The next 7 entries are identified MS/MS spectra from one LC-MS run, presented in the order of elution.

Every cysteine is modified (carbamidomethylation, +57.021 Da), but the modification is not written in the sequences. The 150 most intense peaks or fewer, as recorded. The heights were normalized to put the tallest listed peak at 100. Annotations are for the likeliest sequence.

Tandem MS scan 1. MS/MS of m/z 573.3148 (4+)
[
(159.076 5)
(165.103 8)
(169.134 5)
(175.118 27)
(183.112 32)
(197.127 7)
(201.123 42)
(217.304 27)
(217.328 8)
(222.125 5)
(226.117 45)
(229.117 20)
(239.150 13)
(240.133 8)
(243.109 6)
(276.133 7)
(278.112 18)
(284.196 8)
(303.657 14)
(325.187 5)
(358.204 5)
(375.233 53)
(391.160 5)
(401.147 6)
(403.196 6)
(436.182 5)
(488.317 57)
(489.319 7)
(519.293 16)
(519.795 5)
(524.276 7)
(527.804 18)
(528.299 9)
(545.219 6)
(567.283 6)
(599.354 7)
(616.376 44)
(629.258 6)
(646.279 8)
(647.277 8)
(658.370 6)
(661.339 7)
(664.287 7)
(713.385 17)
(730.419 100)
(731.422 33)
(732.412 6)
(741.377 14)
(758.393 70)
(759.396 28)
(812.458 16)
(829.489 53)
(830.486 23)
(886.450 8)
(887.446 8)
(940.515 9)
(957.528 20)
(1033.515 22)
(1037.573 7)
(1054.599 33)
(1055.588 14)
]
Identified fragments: y1 +R (175.12) | y4 +TFT (524.28) | y5 +H (661.34) | y6 +P (758.39) | y7 +Q (886.45) | y8 +F (1033.52) | b2-H2O (239.15) | b2-NH3 (240.13) | b3-NH3 (403.20) | b9-H2O (1055.59) | b9-H2O^2 (528.30) | internal IVA (284.20) | y6 13C (759.40) | y7 13C (887.45)
Candidate peptides:
  QKYPSKEIVAIFQPHTFTR - fairly confident, 90%
Elemental formula: C107H164N28O28 | Matched intensity: 21%
Probable co-eluting peptide: EVYNGTPQVNQISLR (3+, m/z 573.30): b2 (229.12) | y3 (375.23) | y4 (488.32) | y5 (616.38) | b6 (664.29) | y6 (730.42) | y7 (829.49) | y9 (1054.60)

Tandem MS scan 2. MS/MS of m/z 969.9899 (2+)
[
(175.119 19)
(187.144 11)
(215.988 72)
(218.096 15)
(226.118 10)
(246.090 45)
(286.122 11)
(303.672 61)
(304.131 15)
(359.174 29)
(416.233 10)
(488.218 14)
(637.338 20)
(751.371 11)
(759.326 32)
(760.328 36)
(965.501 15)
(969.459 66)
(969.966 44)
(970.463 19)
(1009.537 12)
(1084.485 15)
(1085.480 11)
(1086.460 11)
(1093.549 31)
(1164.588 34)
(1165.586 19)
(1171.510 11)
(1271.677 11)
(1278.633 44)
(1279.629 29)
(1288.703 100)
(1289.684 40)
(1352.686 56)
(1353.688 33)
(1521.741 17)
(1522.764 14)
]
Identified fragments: y1 +R (175.12) | y5 (637.34) | y9 (1009.54) | y12 +PM(ox)V (1352.69) | b2 +NM (246.09) | b3 +I (359.17) | b4 +E (488.22) | y12-CH4SO (1288.70) | a2 (218.10) | internal M(ox)VG (304.13) | y12 13C (1353.69)
Candidate peptides:
  NMIEVPM(ox)VGTTIPHEVR - fairly confident, 90%
Elemental formula: C83H139N23O26S2 | Matched intensity: 34%

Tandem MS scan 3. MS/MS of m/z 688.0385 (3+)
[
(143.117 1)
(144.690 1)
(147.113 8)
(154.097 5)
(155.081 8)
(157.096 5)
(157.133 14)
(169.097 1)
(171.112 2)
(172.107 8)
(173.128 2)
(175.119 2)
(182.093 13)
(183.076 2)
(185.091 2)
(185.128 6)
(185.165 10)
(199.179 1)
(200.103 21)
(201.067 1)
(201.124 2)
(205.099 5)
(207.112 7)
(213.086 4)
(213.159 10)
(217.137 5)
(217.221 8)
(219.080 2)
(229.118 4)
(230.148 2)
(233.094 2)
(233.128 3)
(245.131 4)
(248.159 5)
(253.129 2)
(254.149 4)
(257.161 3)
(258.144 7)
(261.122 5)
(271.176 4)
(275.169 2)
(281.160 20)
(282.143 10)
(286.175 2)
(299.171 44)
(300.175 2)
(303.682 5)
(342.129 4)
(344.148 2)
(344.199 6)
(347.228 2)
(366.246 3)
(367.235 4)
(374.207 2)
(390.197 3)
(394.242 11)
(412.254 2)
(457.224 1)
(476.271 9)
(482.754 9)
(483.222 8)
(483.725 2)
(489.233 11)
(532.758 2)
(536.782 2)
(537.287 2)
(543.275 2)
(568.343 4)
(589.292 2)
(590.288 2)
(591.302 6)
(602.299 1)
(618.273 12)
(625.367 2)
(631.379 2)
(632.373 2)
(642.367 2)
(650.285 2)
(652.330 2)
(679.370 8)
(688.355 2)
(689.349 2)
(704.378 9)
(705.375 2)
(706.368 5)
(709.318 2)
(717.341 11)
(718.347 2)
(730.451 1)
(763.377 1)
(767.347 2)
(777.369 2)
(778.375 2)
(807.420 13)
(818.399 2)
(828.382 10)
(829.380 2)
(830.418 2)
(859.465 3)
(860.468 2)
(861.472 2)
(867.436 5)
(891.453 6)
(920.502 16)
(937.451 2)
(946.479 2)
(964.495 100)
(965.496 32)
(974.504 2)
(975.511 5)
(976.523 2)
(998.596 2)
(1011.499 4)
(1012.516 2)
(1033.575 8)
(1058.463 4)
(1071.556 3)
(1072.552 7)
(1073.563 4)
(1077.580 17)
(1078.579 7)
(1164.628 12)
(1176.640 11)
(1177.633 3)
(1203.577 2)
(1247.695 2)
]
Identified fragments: y1 +K (147.11) | y6 (568.34) | y7 +G (625.37) | y10 +LLF (998.60) | b7 (828.38) | b8^2 +H (483.22) | b9^2 +V (532.76) | b10^2 +L (589.29) | b8^2 13C (483.73) | b7 13C (829.38)
Candidate peptides:
  QRDEALDHVLLFGPPGLGK - fairly confident, 90%
Elemental formula: C93H148N26O27 | Matched intensity: 6%
Probable co-eluting peptide: QAVIPYLDEVTK (2+, m/z 688.38): b2 (200.10) | y2 (248.16) | b3 (299.17) | y3 (347.23) | b4 (412.25) | y4 (476.27) | y6 (704.38) | y8 (964.50) | y9 (1077.58) | y10 (1176.64)

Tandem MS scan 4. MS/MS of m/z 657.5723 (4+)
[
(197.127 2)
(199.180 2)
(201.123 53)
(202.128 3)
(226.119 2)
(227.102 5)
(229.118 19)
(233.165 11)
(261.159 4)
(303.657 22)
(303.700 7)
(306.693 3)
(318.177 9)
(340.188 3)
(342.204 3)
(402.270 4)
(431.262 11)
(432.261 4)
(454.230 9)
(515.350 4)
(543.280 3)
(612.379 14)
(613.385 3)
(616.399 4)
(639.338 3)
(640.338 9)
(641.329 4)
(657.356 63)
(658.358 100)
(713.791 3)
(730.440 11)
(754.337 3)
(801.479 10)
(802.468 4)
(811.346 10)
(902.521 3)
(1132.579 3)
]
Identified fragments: y4 (402.27) | y5 +L (515.35) | y6 +T (616.40) | y7 +N (730.44) | y8 +A (801.48) | y9 +T (902.52) | b2 +DI (229.12) | b3 +I (342.20) | b13^2 (754.34) | a2 (201.12) | internal IF-CO (233.17) | internal IF (261.16) | a2 13C (202.13)
Candidate peptides:
  DIIFSPHCHDDLGM(ox)ATANTLAAIK - fairly confident, 90%
Elemental formula: C113H179N31O37S2 | Matched intensity: 30%

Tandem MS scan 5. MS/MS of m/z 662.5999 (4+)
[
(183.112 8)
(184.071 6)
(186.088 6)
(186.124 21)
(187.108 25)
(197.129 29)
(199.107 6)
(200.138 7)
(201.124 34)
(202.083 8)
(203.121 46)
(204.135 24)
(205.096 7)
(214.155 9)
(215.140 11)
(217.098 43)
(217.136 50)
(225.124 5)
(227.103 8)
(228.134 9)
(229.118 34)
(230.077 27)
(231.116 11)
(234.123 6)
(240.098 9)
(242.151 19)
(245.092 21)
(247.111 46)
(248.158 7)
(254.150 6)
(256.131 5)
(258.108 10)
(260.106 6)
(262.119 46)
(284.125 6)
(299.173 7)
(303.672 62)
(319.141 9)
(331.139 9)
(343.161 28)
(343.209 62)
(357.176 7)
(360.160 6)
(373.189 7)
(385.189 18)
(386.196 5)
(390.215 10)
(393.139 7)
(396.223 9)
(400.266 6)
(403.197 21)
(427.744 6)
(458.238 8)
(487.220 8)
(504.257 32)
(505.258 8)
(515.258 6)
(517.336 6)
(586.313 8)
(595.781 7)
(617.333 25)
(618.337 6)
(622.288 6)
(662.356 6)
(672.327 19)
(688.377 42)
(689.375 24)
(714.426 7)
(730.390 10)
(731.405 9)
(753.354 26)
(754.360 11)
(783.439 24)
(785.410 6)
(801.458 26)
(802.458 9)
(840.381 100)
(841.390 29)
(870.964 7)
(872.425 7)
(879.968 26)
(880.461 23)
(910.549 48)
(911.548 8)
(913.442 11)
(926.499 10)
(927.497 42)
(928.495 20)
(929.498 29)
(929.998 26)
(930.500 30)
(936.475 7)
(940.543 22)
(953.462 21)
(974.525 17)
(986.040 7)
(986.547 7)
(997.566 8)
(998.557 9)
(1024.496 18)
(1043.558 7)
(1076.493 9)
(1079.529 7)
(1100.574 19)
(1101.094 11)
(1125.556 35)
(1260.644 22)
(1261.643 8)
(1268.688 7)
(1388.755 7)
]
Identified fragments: y2 +GK (204.14) | y3 +W (390.22) | y4 +N (504.26) | y5 +I (617.33) | y6 +A (688.38) | y7 +I (801.46) | y11 (1260.64) | y12 +K (1388.76) | y15^2 +EQL (879.97) | y16^2 +V (929.50) | y17^2 +L (986.04) | y18^2 +D (1043.56) | y19^2 +N (1100.57) | b2 +FN (262.12) | y2-H2O (186.12) | y2-NH3 (187.11) | y3-NH3 (373.19) | y4-NH3 (487.22) | y15-H2O^2 (870.96) | b2-NH3 (245.09) | b3-H2O (331.14) | b8-NH3 (872.43) | a2 (234.12) | internal AIN (299.17) | internal NDL (343.16) | internal VEQ (357.18) | y4 13C (505.26) | y5 13C (618.34) | y6 13C (689.38) | y7 13C (802.46) | y16^2 13C (930.00) | y16^2 13C2 (930.50) | y17^2 13C (986.55) | y11 13C (1261.64)
Candidate peptides:
  FNSVNDLVEQLKSDKEIAINWGK - confident, 99%
Elemental formula: C118H187N31O38 | Matched intensity: 31%

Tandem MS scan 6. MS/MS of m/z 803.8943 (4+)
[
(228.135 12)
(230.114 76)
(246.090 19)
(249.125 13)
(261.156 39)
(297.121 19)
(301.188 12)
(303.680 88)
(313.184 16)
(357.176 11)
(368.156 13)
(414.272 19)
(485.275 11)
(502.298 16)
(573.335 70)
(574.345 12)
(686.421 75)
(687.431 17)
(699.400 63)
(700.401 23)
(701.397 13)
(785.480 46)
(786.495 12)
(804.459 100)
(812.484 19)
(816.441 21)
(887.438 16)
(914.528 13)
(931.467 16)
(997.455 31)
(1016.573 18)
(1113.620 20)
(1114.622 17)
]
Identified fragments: y2 +NK (261.16) | y4 +QI (502.30) | y5 +A (573.34) | y6 +L (686.42) | y7 +V (785.48) | y8 +E (914.53) | b2 +TQ (230.11) | y4-NH3 (485.28) | internal IN (228.14) | y6 13C (687.43)
Candidate peptides:
  TQFEEELDKLHNQFYAM(ox)GTEVLAQINK - fairly confident, 90%
Elemental formula: C142H218N36O47S | Matched intensity: 39%

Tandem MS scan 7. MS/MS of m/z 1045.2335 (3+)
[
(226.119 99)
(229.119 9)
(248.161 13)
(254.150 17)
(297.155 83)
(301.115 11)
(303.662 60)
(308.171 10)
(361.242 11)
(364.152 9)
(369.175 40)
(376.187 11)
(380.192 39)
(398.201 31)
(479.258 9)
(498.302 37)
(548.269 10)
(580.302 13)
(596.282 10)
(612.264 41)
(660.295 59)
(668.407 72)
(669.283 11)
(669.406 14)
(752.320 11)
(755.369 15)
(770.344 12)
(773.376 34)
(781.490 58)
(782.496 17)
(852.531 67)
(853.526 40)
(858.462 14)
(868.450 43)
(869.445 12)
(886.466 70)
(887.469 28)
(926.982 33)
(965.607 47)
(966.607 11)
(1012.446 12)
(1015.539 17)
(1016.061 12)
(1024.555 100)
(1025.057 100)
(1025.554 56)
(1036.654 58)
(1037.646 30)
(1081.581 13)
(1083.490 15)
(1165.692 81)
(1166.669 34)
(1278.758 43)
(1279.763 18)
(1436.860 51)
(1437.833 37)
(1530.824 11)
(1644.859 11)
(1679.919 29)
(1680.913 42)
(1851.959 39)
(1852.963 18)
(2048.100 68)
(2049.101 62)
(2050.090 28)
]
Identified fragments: y2 +TK (248.16) | y3 +L (361.24) | y4 +H (498.30) | y6 +GL (668.41) | y7 +L (781.49) | y8 +A (852.53) | y9 +L (965.61) | y10 +A (1036.65) | y11 +E (1165.69) | y12 +L (1278.76) | y14 +GT (1436.86) | y17 +GGE (1679.92) | y19 +GD (1851.96) | y21 +PV (2048.10) | y21^2 (1024.56) | y21-H2O^2 (1015.54) | y21-NH3^2 (1016.06) | b5-H2O (479.26) | b6-H2O (580.30) | internal PQ (226.12) | internal DL (229.12) | internal PVG (254.15) | internal PQA (297.16) | internal GGEG (301.12) | internal GLH (308.17) | internal TFD (364.15) | internal PVGD (369.18) | internal FDL (376.19) | internal PQAT (398.20) | internal PQATFD (660.30) | y6 13C (669.41) | y7 13C (782.50) | y9 13C (966.61) | y21^2 13C (1025.06) | y21^2 13C2 (1025.55) | y12 13C (1279.76) | y17 13C (1680.91) | y19 13C (1852.96) | y21 13C (2049.10) | y21 13C2 (2050.09)
Candidate peptides:
  SLPQATFDLLPVGDGGEGTLEALALGLHLTK - fairly confident, 90%
Elemental formula: C141H229N35O45 | Matched intensity: 71%

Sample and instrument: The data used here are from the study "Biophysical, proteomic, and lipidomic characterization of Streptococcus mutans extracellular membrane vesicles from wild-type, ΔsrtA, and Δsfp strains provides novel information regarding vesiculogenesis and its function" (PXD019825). The sample comes from Streptococcus mutans serotype C. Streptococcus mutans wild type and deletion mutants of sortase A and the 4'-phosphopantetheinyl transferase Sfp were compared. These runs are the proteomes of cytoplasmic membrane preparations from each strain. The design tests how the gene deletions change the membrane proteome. Experimental condition: material: cytoplasmic membrane; medium: Terleckyj defined medium; genotype: wild type. Digest: trypsin. The measurements were made on Q Exactive HF.